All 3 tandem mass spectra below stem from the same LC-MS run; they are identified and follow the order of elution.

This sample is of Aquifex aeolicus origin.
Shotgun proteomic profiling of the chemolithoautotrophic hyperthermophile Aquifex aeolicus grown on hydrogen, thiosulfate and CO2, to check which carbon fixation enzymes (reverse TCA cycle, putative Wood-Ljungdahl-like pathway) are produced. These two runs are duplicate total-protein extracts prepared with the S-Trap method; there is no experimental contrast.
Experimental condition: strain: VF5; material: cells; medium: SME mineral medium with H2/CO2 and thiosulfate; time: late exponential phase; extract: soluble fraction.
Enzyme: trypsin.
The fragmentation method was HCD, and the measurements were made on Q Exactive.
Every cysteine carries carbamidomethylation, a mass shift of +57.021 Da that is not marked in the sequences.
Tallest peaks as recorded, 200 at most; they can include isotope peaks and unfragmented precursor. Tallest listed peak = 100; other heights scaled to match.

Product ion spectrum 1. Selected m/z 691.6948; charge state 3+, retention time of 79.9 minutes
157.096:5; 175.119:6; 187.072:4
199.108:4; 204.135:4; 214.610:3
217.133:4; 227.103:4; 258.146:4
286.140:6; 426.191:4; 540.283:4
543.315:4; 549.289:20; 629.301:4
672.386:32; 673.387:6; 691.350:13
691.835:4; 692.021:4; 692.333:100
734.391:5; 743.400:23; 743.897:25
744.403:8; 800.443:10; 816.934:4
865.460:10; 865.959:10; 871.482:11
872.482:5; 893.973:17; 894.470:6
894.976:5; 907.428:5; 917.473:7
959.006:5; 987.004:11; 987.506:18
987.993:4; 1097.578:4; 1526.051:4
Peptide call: VGEGPFPTELKGEEGEKLR selected as M+1 - 90%
Identified fragments: 157.096 b2; 175.119 y1; 258.146 a3; 286.140 b3; 734.391 y13-H2O^2; 743.400 y13^2; 743.897 y13^2 iso1; 744.403 y13^2 iso2; 816.934 y14^2; 865.460 y15^2; 865.959 y15^2 iso1; 893.973 y16^2; 894.470 y16^2 iso1; 894.976 y16^2 iso2; 917.473 y8; 987.004 y18^2; 987.506 y18^2 iso1

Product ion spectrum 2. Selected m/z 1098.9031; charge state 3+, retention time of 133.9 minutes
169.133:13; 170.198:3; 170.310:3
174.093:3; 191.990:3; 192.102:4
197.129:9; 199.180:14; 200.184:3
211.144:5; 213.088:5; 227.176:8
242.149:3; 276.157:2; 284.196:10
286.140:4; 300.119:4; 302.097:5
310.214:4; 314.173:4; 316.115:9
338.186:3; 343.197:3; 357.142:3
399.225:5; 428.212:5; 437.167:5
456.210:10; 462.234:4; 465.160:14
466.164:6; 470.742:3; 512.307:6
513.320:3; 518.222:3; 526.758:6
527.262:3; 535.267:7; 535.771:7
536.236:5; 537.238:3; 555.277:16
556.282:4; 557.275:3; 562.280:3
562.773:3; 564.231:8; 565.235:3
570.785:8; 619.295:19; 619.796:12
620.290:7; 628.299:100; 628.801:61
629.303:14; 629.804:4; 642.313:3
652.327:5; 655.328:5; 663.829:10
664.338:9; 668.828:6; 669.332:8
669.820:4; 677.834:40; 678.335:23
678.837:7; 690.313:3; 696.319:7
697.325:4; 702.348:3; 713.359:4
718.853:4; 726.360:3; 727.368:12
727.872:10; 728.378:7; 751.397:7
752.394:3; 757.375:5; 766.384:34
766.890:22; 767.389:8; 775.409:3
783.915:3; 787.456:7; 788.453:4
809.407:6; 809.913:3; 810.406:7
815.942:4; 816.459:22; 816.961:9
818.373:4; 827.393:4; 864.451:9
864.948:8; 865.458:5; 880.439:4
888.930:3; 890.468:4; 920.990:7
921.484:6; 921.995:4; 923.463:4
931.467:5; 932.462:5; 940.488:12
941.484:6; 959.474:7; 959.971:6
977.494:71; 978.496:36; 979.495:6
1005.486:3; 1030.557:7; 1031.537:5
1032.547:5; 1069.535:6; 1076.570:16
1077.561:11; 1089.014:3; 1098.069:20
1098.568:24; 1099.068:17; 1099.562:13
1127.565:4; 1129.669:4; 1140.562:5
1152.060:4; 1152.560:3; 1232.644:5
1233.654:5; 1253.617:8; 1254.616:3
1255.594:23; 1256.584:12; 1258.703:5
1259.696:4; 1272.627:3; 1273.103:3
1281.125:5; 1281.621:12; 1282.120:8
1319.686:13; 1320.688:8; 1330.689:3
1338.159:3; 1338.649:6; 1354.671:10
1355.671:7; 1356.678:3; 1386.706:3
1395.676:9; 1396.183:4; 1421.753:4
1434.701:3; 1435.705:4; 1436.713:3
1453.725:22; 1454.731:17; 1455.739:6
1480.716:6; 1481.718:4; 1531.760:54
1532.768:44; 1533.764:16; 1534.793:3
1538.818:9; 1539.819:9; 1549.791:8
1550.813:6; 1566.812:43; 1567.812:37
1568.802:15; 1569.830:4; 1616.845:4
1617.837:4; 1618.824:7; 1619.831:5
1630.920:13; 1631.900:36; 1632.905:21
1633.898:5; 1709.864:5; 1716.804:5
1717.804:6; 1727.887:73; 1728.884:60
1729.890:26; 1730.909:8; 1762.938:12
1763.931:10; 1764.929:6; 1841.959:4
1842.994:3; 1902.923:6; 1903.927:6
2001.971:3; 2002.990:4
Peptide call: QLAREDNIEADVVIPVPDSGVVPALGYAEEK selected as M+1 - 99%
Identified fragments: 169.133 internal-PV-CO; 197.129 internal-PV; 211.144 internal-IP; 213.088 internal-PD; 242.149 b2; 276.157 y2; 286.140 internal-ADV; 300.119 internal-PDS; 310.214 internal-VIP; 314.173 internal-IEA; 316.115 internal-EAD; 343.197 internal-SGVV; 357.142 internal-PDSG; 428.212 internal-NIEA; 456.210 internal-PDSGV; 462.234 b8-NH3^2; 470.742 b8^2; 526.758 b9-NH3^2; 527.262 b9-NH3^2 iso1; 535.267 b9^2; 535.771 b9^2 iso1; 555.277 internal-PDSGVV; 556.282 internal-PDSGVV iso1; 562.280 b10-NH3^2; 570.785 b10^2; 619.295 b11-H2O^2; 619.796 b11-H2O^2 iso1; 628.299 b11^2; 628.801 b11^2 iso1; 629.303 b11^2 iso2; 629.804 b11^2 iso3; 668.828 b12-H2O^2; 669.332 b12-H2O^2 iso1; 677.834 b12^2; 678.335 b12^2 iso1; 678.837 b12^2 iso2; 696.319 y6; 697.325 y6 iso1; 713.359 b6; 718.853 b13-NH3^2; 727.368 b13^2; 727.872 b13^2 iso1; 728.378 b13^2 iso2; 757.375 y15-H2O^2; 766.384 y15^2; 766.890 y15^2 iso1; 767.389 y15^2 iso2; 775.409 b14-NH3^2; 783.915 b14^2; 809.407 y7; 810.406 y7 iso1; 827.393 b7; 864.451 y17^2; 864.948 y17^2 iso1; 880.439 y8; 920.990 y18^2; 921.484 y18^2 iso1; 923.463 b8-NH3; 940.488 b8; 941.484 b8 iso1; 959.474 y9-H2O; 977.494 y9; 978.496 y9 iso1; 979.495 y9 iso2; 1031.537 b19^2; 1069.535 b9; 1076.570 y10; 1098.568 precursor^3; 1140.562 b10; 1232.644 y12; 1233.654 y12 iso1; 1255.594 b11; 1319.686 y13; 1320.688 y13 iso1; 1354.671 b12; 1355.671 b12 iso1; 1356.678 b12 iso2; 1434.701 y14; 1435.705 b13-H2O; 1436.713 b13-H2O iso1; 1453.725 b13; 1454.731 b13 iso1; 1455.739 b13 iso2; 1531.760 y15; 1532.768 y15 iso1; 1533.764 y15 iso2; 1538.818 a14; 1539.819 a14 iso1; 1549.791 b14-NH3; 1566.812 b14; 1567.812 b14 iso1; 1568.802 b14 iso2; 1709.864 y17-H2O; 1727.887 y17; 1728.884 y17 iso1; 1729.890 y17 iso2; 1762.938 b16; 1763.931 b16 iso1; 1764.929 b16 iso2; 1841.959 b17-H2O

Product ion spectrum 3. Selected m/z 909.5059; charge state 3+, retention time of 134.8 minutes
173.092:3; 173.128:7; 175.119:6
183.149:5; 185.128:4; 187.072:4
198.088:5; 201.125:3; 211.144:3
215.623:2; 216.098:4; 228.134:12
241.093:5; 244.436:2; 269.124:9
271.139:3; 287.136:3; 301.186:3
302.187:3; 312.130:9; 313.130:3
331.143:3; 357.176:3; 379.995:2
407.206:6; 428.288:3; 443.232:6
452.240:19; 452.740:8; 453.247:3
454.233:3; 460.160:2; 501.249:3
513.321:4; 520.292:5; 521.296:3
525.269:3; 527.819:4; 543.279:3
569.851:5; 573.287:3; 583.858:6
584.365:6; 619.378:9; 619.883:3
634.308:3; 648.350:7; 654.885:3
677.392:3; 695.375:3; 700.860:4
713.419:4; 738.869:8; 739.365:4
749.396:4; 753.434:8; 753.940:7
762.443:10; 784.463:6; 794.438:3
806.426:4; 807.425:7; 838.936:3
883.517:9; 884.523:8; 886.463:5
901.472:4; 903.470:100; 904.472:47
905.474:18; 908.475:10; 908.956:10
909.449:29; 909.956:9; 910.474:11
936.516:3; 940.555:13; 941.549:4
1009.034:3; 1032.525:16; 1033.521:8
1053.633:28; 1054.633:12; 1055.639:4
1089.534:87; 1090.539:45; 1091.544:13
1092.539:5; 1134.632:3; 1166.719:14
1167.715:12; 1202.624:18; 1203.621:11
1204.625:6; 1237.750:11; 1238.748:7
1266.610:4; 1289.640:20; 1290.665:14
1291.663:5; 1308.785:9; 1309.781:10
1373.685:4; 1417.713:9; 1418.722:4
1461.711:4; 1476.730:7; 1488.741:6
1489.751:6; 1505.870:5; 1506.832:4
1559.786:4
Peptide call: KIVSVGEAVGIIAAQSIGEPGTQLTMR selected as M+1 - 99%
Identified fragments: 173.128 internal-SI-CO; 175.119 y1; 185.128 internal-IA; 187.072 internal-GE; 198.088 internal-QS-H2O; 201.125 internal-SI; 216.098 internal-QS; 228.134 internal-AVG; 269.124 internal-AQS-H2O; 271.139 internal-AAQ; 287.136 internal-AQS; 357.176 internal-VGEA; 407.206 y3; 428.288 b4; 443.232 y8-H2O^2; 452.240 y8^2; 452.740 y8^2 iso1; 520.292 y4; 521.296 y4 iso1; 583.858 b12^2; 619.378 b13^2; 619.883 b13^2 iso1; 648.350 y5; 713.419 b7; 749.396 y6; 753.434 b16-H2O^2; 753.940 b16-H2O^2 iso1; 762.443 b16^2; 784.463 b8; 806.426 y7; 807.425 y7 iso1; 883.517 b9; 884.523 b9 iso1; 903.470 y8; 904.472 y8 iso1; 905.474 y8 iso2; 940.555 b10; 1032.525 y9; 1033.521 y9 iso1; 1053.633 b11; 1054.633 b11 iso1; 1055.639 b11 iso2; 1089.534 y10; 1090.539 y10 iso1; 1091.544 y10 iso2; 1092.539 y10 iso3; 1166.719 b12; 1167.715 b12 iso1; 1202.624 y11; 1203.621 y11 iso1; 1204.625 y11 iso2; 1237.750 b13; 1238.748 b13 iso1; 1289.640 y12; 1308.785 b14; 1309.781 b14 iso1; 1417.713 y13; 1418.722 y13 iso1; 1488.741 y14; 1489.751 y14 iso1; 1505.870 b16-H2O; 1506.832 b16-NH3; 1559.786 y15